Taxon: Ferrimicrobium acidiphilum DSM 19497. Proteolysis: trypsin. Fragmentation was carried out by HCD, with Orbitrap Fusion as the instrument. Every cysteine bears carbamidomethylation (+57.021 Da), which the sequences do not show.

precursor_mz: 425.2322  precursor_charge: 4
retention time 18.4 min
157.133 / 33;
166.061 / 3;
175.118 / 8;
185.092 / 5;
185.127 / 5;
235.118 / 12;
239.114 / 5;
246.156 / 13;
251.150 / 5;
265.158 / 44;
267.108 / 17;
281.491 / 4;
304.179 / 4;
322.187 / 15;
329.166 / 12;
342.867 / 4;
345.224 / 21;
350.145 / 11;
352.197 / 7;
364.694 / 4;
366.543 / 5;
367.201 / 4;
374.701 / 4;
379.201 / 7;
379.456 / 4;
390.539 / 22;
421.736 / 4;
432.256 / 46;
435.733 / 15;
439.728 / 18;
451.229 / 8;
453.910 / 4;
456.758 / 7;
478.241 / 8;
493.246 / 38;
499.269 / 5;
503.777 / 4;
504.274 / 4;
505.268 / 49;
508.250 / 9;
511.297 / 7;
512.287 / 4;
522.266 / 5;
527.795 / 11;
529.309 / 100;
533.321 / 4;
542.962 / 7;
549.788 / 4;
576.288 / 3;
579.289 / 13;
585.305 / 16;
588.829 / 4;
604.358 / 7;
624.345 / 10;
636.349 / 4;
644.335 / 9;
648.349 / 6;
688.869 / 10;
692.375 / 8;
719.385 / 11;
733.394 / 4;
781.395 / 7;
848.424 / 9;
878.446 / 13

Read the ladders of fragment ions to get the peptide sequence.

The precursor, m/z 425.2322 with charge state 4+, has neutral mass 1696.900 Da.

From a start of water plus a proton (19.018), the y ions read from the C-terminal end:
y1 175.118: +156.100 = R
y2 246.156: +71.038 = A
y3 345.224: +99.068 = V
y4 432.256: +87.032 = S
y5 529.309: +97.053 = P
y6 644.335: +115.026 = D
y7 781.395: +137.060 = H
y8 878.446: +97.051 = P
Intact peptide (MH+) less the final y ion: 819.46 = a gap, left open

b ladder, starting at 1.007 for a proton, read from the N-terminus:
b2 185.127: +184.120 = a gap, perhaps A + L/I
b3 322.187: +137.060 = H
b4 451.229: +129.042 = E
b5 522.266: +71.037 = A
b6 579.289: +57.023 = G
b7 692.375: +113.086 = L/I

Between the cleavages of b 692.375 and y 878.446, by the precursor mass: 128.09 = K

Together the steps give <184.120>HEAGLKPHDPSVAR, with each open stretch written as its mass. Any L could be I.

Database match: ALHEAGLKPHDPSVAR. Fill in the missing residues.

184.120: AL, 184.121 by calculation
Calculated mass 1696.901 Da; observed 1696.900 Da.

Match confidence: 0.99
Identified fragments:
ion	m/z
y1	175.118
y2	246.156
y3	345.224
y4	432.256
y5	529.309
y5²⁺	265.158
y6	644.335
y7	781.395
y8	878.446
y8²⁺	439.728
y9²⁺	503.777
y11²⁺	588.829
y12²⁺	624.345
y13²⁺	688.869
y14³⁺	505.268
y14⁴⁺	379.201
y15³⁺	542.962
b2	185.127
b3	322.187
b4	451.229
b5	522.266
b6	579.289
b7	692.375
b10²⁺	527.795
b10³⁺	352.197
b11²⁺	585.305
b11³⁺	390.539
y5-H2O	511.297
y5-NH3	512.287
b3-H2O	304.179
a2	157.133
internal PS	185.092
internal PH	235.118
internal HE-CO	239.114
internal LH	251.150
internal HE	267.108
internal PHD	350.145
internal KPHD	478.241
y14⁴⁺ 13C	379.456
y9²⁺ 13C	504.274